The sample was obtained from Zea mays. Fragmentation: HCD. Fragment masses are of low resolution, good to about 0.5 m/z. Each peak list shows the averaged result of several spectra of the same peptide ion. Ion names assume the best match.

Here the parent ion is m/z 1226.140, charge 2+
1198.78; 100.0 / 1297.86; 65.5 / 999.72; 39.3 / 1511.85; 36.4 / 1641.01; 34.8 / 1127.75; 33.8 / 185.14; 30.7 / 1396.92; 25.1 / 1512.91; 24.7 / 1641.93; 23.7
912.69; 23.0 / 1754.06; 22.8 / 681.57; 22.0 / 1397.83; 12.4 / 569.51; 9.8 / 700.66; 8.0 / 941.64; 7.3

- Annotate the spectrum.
  185.14 is b2; 569.51 is y5-18; 681.57 is b7-17; 700.66 is y6; 912.69 is y8; 999.72 is y9; 1127.75 is y10; 1198.78 is y11; 1297.86 is y12; 1396.92 is y13; 1397.83 is y13 13C; 1511.85 is y14; 1512.91 is y14 13C; 1641.01 is y15; 1641.93 is y15 13C; 1754.06 is y16

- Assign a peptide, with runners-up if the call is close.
  LAEAQNALEDVVAQSDPLLDALR - firm, 99%

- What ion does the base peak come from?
  m/z 1198.78 is assigned as y11, that is, the last 11 residues (AQSDPLLDALR), charge 1+.

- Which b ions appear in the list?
  b2.

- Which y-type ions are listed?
  y6, y8, y9, y10, y11, y12, y13, y14, y15 and y16.

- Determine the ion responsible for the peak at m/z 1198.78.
  That's y11 at m/z 1198.78, in other words the last 11 residues (AQSDPLLDALR), charge 1+.